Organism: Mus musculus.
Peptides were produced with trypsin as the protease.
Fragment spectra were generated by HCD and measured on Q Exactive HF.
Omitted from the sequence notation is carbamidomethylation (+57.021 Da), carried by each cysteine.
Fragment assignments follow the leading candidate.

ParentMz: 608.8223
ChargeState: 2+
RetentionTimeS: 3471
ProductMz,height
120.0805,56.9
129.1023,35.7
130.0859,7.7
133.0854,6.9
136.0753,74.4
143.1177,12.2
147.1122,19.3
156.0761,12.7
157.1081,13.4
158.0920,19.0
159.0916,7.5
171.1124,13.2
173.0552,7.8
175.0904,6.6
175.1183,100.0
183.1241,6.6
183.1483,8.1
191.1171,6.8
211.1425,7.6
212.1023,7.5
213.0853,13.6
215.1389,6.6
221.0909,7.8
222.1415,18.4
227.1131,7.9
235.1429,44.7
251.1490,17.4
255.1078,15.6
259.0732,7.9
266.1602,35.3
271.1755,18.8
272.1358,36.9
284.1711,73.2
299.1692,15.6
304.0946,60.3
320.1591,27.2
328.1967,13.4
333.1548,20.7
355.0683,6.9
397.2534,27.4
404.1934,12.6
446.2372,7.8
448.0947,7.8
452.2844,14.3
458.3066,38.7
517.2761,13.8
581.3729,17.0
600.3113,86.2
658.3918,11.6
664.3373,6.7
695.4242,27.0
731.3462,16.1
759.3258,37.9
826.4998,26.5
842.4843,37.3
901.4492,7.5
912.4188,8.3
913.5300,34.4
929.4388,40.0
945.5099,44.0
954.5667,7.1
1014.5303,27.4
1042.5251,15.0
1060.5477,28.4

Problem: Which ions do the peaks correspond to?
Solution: 175.1183 -> y1+, 458.3066 -> y4+, 658.3918 -> y6+, 945.5099 -> y8+, 1060.5477 -> y9+, 272.1358 -> b2+, 929.4388 -> b8+, 1042.5251 -> b9+, 157.1081 -> y1-H2O+, 158.0920 -> y1-NH3+, 271.1755 -> y2-NH3+, 328.1967 -> y3-NH3+, 255.1078 -> b2-NH3+, 912.4188 -> b8-NH3+, 901.4492 -> a8+, 1014.5303 -> a9+, 600.3113 -> parent-NH3++, 159.0916 -> immonium W

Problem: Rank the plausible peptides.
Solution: RDWTAELGIR (99%)
Apparently also in the isolation window: DGMAFNALIHK, 2+, precursor 608.81. Ions: 147.1122 -> y1+, 173.0552 -> b2+, 284.1711 -> y2+, 304.0946 -> b3+, 397.2534 -> y3+, 581.3729 -> y5+, 842.4843 -> y7+